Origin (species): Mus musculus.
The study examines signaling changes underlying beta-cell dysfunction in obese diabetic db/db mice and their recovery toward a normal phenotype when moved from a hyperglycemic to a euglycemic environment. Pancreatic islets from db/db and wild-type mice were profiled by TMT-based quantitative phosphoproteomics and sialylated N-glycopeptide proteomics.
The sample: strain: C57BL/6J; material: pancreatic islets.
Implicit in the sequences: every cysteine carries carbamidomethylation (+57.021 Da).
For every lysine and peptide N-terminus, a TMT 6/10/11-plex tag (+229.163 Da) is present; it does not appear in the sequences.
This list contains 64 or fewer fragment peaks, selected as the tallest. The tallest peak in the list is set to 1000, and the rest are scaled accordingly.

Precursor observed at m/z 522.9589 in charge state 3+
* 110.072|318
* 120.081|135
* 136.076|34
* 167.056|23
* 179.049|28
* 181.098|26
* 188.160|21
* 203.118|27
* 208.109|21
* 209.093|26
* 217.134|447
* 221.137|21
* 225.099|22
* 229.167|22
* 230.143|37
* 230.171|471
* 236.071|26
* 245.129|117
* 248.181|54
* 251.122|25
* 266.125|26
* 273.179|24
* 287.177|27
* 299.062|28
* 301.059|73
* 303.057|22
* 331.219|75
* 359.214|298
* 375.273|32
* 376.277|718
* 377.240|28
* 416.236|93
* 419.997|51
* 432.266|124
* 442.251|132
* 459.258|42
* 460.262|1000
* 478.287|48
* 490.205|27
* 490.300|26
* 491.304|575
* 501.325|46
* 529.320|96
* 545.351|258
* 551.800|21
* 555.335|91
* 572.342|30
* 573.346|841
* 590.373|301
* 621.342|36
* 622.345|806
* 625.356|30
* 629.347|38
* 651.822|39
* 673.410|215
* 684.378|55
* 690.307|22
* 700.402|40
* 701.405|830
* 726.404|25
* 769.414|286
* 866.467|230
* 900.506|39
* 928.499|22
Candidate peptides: {"ETLQPFMN[+0.9840]K": "99%"}
Modifications: deamidation on N8 | Precursor error: +1.2 ppm | From protein: Ectonucleoside triphosphate diphosphohydrolase 4 (Entpd4, Q9DBT4) | Taxon: Mus musculus | Residues whose order the peaks leave open: none
Assignments: y1 376.277, y2 491.304, y3 622.345, y4 769.414, y5 866.467, b1 359.214, b2 460.262, b3 573.346, b4 701.405, b2-H2O 442.251, b3-H2O 555.335, b4-NH3 684.378, b6-NH3 928.499, a1 331.219, a2 432.266, a3 545.351, a4 673.410, internal PF-CO 217.134, internal PF 245.129, imm. F 120.081, intact tag 230.171